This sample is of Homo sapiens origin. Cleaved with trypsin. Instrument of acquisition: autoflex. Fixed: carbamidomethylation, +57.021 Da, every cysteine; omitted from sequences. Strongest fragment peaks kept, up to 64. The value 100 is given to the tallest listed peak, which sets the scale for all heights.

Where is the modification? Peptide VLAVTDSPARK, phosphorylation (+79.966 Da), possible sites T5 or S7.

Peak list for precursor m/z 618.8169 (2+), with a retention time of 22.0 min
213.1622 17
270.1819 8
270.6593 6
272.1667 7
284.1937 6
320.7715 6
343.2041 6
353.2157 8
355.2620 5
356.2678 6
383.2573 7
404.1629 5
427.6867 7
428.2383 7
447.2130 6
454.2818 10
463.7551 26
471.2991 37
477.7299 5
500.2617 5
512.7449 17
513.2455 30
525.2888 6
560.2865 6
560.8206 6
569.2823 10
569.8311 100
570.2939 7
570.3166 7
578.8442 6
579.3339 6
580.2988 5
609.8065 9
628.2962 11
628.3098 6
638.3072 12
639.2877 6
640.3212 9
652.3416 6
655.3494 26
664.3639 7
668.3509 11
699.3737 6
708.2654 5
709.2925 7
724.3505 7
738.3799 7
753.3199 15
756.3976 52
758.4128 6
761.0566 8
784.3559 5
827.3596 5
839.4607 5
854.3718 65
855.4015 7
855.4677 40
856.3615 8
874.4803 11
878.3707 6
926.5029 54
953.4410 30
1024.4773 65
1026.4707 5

Site: S7. Peptide: VLAVTDS[Phospho]PARK. A fit to y5 at 638.3072 and y6 at 753.3199 is obtained with S7 and not with T5.

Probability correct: 0.99
Fragment ions: y4 (471.2991), y5 (638.3072), y6 (753.3199), y7 (854.3718), y7²⁺ (427.6867), y8 (953.4410), y9 (1024.4773), y9²⁺ (512.7449), y10²⁺ (569.2823), b2 (213.1622), b3 (284.1937), b4 (383.2573), y4-NH3 (454.2818), y5-H3PO4²⁺ (270.6593), y6-H3PO4 (655.3494), y7-H3PO4 (756.3976), y8-H3PO4 (855.4677), y8-H3PO4²⁺ (428.2383), y9-H3PO4 (926.5029), y9-H3PO4²⁺ (463.7551), y10-H2O²⁺ (560.2865), b7-H3PO4 (668.3509), precursor-H3PO4²⁺ (569.8311), precursor-H2O²⁺ (609.8065)